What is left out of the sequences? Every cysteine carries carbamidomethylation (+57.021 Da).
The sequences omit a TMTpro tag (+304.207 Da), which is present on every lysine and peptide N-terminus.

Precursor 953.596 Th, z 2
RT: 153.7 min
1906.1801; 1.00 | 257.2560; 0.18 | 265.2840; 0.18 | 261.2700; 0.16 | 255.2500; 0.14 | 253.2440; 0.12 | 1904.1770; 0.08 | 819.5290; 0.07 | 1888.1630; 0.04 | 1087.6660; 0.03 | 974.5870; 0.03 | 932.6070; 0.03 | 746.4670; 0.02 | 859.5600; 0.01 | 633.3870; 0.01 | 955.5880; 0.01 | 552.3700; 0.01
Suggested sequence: NLTLIDLPGITK 90%
Calculated monoisotopic mass: 1905.1796 Da; Backbone bonds with an ion: 6 of 11; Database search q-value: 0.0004; Observed mass: 1905.177 Da; Order not shown by the fragments: N1-T3, P8-I10, T11-K12
Marked peaks: 552.37 (y(2)), 633.39 (b(3)), 746.47 (b(4)), 819.53 (y(5)), 859.56 (b(5)), 932.61 (y(6)), 974.59 (b(6)), 1087.67 (b(7)), 1906.18 (precursor)

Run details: Derived from Cricetulus griseus. Recorded for this sample: run type: fraction series; strain: CHO-K1 GS; material: cells; extract: tryptic peptides, high pH reversed-phase fraction; fraction: fraction 4. The peptides result from digestion with trypsin. Spectra from timsTOF Pro.